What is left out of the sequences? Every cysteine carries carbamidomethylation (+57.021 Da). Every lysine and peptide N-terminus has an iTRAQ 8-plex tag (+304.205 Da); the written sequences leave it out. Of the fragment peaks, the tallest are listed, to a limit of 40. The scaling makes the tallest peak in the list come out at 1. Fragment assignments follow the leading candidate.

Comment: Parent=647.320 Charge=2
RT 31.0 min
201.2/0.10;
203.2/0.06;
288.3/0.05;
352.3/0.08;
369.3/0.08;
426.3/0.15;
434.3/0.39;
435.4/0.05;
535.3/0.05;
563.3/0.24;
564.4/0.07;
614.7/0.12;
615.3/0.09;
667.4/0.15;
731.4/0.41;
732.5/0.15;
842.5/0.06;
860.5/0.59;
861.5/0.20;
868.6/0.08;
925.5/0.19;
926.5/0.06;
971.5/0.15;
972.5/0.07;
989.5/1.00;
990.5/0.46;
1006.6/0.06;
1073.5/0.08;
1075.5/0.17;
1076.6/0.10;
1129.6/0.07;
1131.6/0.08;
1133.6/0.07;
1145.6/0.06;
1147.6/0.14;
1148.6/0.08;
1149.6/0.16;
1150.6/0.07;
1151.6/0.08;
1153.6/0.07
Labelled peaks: 369.3 is y_3; 426.3 is y_4; 731.4 is y_6; 860.5 is y_7; 434.3 is b_1; 563.3 is b_2; 868.6 is b_4; 925.5 is b_5; 352.3 is y_3-17; 842.5 is y_7-18; 535.3 is a_2; 435.4 is b_1 M+1; 564.4 is b_2 M+1; 732.5 is y_6 M+1; 861.5 is y_7 M+1; 926.5 is b_5 M+1
First choice: EESW[+31.9898]GPPR
Est. probability: 90%
Other contenders: none found
Formula: C49[13C]7H84N15[15N]O19
Calculated monoisotopic mass: 1292.6304 Da
Intensity explained: 44%
Cleavages seen: 4 of 7
Stretches of unproven order: S3-W4, P6-R8

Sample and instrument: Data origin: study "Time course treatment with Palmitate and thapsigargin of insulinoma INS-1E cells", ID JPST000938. Sample origin: Rattus rattus. Experimental condition: material: INS-1E insulinoma cells; strain: INS-1E. Cleaved with trypsin. Run on LTQ Orbitrap Velos, fragmented with CID. Fragments were measured at unit resolution, so match them within 0.5 m/z.